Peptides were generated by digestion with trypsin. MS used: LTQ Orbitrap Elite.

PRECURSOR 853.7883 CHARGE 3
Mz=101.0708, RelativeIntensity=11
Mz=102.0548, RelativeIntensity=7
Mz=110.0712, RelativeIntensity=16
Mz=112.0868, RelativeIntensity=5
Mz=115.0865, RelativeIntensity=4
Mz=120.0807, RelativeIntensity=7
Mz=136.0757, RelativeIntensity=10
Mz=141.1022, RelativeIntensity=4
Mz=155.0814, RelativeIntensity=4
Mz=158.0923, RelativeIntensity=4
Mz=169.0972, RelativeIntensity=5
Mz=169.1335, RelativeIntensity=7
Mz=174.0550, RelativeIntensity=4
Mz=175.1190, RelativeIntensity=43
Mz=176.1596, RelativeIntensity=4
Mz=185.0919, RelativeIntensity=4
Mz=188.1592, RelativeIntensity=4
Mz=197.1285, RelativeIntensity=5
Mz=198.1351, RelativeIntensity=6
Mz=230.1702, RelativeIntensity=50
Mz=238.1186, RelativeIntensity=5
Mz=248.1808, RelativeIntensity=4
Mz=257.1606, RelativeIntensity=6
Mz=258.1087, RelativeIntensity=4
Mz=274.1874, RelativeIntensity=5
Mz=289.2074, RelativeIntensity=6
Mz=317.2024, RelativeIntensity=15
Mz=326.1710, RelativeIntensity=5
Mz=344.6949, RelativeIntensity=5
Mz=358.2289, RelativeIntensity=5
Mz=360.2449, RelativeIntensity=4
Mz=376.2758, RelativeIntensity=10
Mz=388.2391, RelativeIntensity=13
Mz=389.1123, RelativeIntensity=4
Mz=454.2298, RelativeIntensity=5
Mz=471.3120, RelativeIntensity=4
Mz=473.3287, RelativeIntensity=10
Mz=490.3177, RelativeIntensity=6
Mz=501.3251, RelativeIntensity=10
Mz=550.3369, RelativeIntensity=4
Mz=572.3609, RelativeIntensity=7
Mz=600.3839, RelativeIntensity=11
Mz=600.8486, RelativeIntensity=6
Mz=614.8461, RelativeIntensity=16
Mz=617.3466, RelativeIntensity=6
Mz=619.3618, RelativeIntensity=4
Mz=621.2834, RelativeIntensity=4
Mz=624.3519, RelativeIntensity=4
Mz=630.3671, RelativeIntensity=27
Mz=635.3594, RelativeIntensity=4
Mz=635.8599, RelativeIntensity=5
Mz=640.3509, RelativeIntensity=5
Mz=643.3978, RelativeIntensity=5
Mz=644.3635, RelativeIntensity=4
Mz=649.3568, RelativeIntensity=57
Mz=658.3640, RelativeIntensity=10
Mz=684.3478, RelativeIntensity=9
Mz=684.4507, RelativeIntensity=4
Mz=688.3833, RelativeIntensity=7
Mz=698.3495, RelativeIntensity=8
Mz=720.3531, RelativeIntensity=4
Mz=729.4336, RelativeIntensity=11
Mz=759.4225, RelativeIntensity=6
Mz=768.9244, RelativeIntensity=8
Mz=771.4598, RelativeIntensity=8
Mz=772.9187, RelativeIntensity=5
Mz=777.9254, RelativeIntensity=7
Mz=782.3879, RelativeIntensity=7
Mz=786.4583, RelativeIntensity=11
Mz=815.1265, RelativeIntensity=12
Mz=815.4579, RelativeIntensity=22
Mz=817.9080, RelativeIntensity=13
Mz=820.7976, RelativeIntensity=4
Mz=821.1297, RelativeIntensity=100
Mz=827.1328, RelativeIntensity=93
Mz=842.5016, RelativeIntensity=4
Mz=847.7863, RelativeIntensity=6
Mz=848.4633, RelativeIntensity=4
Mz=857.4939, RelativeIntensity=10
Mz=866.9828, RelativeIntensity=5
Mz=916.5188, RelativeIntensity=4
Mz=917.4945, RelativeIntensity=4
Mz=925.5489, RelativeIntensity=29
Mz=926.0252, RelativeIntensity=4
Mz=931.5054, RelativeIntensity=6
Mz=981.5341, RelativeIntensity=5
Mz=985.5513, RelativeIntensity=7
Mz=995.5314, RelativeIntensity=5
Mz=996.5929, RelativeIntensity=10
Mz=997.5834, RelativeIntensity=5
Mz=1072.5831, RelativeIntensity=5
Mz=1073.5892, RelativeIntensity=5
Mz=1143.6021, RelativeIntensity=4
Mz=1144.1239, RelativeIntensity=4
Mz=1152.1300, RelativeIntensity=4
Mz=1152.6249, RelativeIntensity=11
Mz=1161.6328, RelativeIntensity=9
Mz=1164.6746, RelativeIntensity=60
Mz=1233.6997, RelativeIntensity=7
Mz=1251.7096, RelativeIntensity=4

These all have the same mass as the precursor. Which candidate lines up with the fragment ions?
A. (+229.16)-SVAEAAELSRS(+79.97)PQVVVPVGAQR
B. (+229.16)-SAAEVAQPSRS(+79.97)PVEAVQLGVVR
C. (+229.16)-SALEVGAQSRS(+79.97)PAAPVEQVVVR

Which one? C, (+229.16)-SALEVGAQSRS(+79.97)PAAPVEQVVVR. Count of matched b and y ions: 2 for A, 5 for B and 19 for C.

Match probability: 0.99
Annotation: 101.07: Q immonium, 102.05: E immonium, 112.09: R-NH3 immonium, 141.10: int. PA-CO, 158.09: y1-NH3+, 169.10: int. PA, 169.13: int. PV-CO, 175.12: y1+, 197.13: int. PV, 230.17: whole tag, 257.16: y2-NH3+, 258.11: int. EQ, 274.19: y2+, 289.21: a1+, 317.20: b1+, 326.17: int. PVE, 360.24: a2+, 388.24: b2+, 454.23: int. PVEQ, 473.33: a3+, 501.33: b3+, 600.38: y5+, 614.85: b10++, 617.35: y12-H3PO4++, 630.37: b4+, 649.36: b11-H3PO4++, 698.35: b11++, 729.43: b5+, 768.92: b14-H3PO4++, 782.39: b13++, 786.46: b6+, 817.91: b14++, 821.13: precursor-H3PO4+++, 847.79: precursor-H2O+++, 857.49: b7+, 866.98: b16-H3PO4++, 916.52: y18-H3PO4++, 925.55: y8+, 931.51: b17-H3PO4++, 985.55: b8+, 995.53: b18-H3PO4++, 996.59: y9+, 1072.58: b9+, 1073.59: b9+ iso1, 1164.67: y11+, 1233.70: y12-H3PO4+